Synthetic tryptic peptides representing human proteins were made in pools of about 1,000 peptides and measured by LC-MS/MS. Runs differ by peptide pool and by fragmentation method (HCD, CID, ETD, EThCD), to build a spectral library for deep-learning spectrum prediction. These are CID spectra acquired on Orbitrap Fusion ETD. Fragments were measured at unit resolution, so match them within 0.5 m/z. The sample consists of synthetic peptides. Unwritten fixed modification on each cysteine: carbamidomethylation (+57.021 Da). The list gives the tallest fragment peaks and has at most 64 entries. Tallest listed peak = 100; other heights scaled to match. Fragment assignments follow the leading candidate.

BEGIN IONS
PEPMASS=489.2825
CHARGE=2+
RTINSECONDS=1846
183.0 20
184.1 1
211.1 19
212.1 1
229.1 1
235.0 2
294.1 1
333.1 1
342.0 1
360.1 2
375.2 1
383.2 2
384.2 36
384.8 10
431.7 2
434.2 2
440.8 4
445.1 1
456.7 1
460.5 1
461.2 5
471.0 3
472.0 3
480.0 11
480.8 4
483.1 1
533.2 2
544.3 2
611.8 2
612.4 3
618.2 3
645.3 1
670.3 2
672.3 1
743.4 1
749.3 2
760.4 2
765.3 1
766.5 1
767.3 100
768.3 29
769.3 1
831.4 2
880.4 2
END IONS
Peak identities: 183.0 = a(2); 211.1 = b(2); 384.2 = y(6)++; 434.2 = y(3); 440.8 = y(7)++; 480.0 = p-H2O++; 533.2 = y(4); 749.3 = y(6)-H2O; 767.3 = y(6); 768.3 = y(6) M+1
Interpretation: PLPHVTWK (prob. 0.99)
Modified residues: none
Formula: C48H72N12O10
Error: +1.0 ppm
Share of listed intensity explained: 76%
Cleavages seen: 4 of 7
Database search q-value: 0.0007
Observed mass: 976.550 Da
Cleavage: one end was not made by the enzyme
Stretches of unproven order: P3-H4, T6-K8